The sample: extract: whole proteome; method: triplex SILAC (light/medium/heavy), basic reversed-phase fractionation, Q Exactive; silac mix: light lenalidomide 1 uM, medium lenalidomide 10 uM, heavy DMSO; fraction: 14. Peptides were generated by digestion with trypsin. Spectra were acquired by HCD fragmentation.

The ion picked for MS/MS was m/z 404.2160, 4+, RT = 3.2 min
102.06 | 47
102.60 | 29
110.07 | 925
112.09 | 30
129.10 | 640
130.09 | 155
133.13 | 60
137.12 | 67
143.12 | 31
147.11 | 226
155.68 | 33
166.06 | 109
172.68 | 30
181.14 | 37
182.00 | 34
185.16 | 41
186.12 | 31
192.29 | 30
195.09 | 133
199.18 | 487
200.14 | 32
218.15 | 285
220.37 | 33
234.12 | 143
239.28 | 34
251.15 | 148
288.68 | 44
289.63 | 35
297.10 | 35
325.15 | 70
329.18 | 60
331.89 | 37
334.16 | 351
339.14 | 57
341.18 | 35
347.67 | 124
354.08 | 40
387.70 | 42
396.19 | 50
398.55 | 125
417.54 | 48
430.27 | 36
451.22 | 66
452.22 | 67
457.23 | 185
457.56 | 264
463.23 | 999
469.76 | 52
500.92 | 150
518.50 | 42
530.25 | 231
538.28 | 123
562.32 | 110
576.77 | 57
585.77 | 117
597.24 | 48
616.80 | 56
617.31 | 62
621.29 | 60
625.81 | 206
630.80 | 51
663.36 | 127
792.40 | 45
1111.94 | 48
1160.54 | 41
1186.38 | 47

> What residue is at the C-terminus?
Lysine, written K.

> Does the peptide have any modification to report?
No modifications to list.

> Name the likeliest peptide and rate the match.
LIHGSGKEETSKEAK [almost certain, 99%]

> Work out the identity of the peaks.
463.23 is y(13)^3, 110.07 is immonium H, 129.10 is y(1)-H2O, 199.18 is a(2), 218.15 is y(2), 147.11 is y(1), 625.81 is y(12)^2, 130.09 is y(1)-NH3, 500.92 is y(14)^3, 251.15 is int IH, 195.09 is int HG, 663.36 is y(6), 347.67 is y(13)^4, 562.32 is y(5), 452.22 is y(8)-H2O^2, 617.31 is y(12)-H2O^2+i, 329.18 is y(3)-H2O, 339.14 is int HGSG, 616.80 is y(12)-H2O^2, 417.54 is y(12)^3, 102.06 is immonium E, 387.70 is y(7)-H2O^2, 200.14 is y(2)-H2O, 186.12 is int GK